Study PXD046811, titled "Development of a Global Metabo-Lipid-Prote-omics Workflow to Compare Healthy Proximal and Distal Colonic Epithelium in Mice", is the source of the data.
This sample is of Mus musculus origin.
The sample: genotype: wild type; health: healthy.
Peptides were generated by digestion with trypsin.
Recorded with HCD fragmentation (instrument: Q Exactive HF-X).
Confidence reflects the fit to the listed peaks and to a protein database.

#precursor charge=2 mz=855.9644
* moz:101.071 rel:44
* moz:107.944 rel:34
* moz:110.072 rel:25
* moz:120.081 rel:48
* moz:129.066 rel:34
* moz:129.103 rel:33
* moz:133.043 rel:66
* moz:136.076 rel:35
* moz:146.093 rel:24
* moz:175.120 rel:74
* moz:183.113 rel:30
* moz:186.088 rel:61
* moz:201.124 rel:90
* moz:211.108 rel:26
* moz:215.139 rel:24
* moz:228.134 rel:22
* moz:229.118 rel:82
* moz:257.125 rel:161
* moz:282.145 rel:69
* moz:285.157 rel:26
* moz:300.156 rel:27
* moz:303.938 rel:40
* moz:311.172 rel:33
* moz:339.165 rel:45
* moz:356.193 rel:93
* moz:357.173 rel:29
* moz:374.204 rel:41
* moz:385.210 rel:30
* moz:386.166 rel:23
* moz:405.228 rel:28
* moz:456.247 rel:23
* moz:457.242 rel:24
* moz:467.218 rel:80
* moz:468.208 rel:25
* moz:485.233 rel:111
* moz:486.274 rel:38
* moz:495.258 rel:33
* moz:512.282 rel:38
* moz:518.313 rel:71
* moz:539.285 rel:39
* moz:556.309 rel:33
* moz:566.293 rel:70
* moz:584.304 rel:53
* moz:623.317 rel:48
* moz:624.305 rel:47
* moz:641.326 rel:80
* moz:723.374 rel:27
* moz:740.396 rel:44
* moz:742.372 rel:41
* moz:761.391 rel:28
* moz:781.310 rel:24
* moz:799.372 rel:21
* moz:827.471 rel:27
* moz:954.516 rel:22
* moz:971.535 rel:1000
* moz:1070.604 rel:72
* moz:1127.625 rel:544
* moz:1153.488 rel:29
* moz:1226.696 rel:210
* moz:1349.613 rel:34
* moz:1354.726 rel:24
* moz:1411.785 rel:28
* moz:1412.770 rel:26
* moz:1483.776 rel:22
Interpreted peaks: {"y1+": 175.12, "y3+": 405.23, "y4+": 518.31, "y6+": 761.39, "y8+": 971.54, "y8++": 486.27, "y9+": 1070.60, "y10+": 1127.63, "y11+": 1226.70, "y13+": 1411.79, "b2+": 229.12, "b3+": 300.16, "b4+": 357.17, "b5+": 485.23, "b6+": 584.30, "b7+": 641.33, "b8+": 740.40, "y8-NH3+": 954.52, "b2-H2O+": 211.11, "b3-H2O+": 282.15, "b4-H2O+": 339.17, "b5-NH3+": 468.21, "b6-H2O+": 566.29, "b7-H2O+": 623.32, "b7-NH3+": 624.31, "b8-NH3+": 723.37, "a2+": 201.12, "a5+": 457.24, "a6+": 556.31, "internal-AG": 129.07, "internal-GQ": 186.09, "internal-QV": 228.13, "internal-AGQ": 257.13, "internal-GQV": 285.16, "internal-VAGQ": 356.19, "immonium Q": 101.07}
Leading candidate: EVAGQVGVPLQDLMVR
Confidence: 99%
Alternatives: nothing close
Elemental formula: C74H127N21O23S | Calculated monoisotopic mass: 1709.9134 Da | Precursor error: +0.5 ppm | Bond coverage: 11 of 15 | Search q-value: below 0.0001 | Stretches of unproven order: E1-V2, P9-L10, Q11-D12, M14-V15